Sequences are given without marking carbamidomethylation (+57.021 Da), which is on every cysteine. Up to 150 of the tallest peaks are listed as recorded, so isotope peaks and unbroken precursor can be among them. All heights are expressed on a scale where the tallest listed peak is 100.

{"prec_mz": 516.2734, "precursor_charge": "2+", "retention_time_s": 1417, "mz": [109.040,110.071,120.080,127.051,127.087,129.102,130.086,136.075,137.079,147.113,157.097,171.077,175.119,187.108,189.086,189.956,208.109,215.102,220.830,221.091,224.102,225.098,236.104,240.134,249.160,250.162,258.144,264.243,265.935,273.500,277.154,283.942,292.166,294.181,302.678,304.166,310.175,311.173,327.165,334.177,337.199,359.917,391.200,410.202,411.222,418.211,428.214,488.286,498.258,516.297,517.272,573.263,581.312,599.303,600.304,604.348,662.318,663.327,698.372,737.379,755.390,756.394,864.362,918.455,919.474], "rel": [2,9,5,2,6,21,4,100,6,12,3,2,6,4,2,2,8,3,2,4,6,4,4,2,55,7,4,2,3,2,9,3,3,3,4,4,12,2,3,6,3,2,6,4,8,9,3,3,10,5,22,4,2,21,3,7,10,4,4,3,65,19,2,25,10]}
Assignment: LYGVTSTYK (99%)
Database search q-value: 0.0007
Measured neutral mass: 1030.532 Da
Stretches of unproven order: none
Assignments: 136.075 is imm. Y, 755.390 is y7, 249.160 is a2, 918.455 is y8, 129.102 is y1-H2O, 599.303 is y5, 756.394 is y7 M+1, 310.175 is y2, 147.113 is y1, 498.258 is y4, 277.154 is b2, 411.222 is y3, 250.162 is a2 M+1, 137.079 is imm. Y M+1, 334.177 is b3, 698.372 is y6, 221.091 is internal YG, 258.144 is internal GVT, 130.086 is y1-NH3, 737.379 is y7-H2O, 157.097 is internal GV, 600.304 is y5 M+1, 292.166 is y2-H2O, 171.077 is internal TS-H2O, 240.134 is internal GVT-H2O, 189.086 is internal TS

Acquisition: Conditions of this sample: organism: Plasmodium falciparum. Digested with trypsin. Spectra were acquired by HCD fragmentation.